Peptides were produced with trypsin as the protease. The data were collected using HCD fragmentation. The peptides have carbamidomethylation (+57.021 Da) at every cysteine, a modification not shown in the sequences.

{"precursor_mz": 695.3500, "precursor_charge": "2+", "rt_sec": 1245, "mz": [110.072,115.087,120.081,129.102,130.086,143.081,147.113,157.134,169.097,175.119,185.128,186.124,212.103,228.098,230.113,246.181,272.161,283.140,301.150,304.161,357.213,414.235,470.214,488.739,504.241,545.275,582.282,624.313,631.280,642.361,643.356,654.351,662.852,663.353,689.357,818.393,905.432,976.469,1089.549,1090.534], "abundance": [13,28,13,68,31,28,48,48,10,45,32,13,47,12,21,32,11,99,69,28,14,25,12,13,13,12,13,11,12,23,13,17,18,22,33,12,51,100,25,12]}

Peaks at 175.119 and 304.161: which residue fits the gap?
The residue mass of glutamate (E) is 129.043, which matches the gap of 129.042.

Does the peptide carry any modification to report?
Yes, namely carbamylation on the N-terminus.

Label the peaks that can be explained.
175.119: y1, 304.161: y2, 504.241: y4, 689.357: y6, 818.393: y7, 905.432: y8, 976.469: y9, 488.739: y9^2, 1089.549: y10, 545.275: y10^2, 624.313: y12^2, 143.081: b1, 230.113: b2, 301.150: b3, 414.235: b4, 212.103: b2-H2O, 283.140: b3-H2O, 115.087: a1, 157.134: int AI-CO, 185.128: int AI, 186.124: int GK, 272.161: int SAI

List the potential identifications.
1. [+43.0058]-VSAIASEGKAEER (0.99)

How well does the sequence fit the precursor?
The error is -3.0 ppm, given a calculated m/z of 695.3521.

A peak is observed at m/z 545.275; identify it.
That peak, m/z 545.275, is y10^2: the last 10 residues (IASEGKAEER), charge 2+.

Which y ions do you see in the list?
y1, y2, y4, y6, y7, y8, y9, y10 and y12.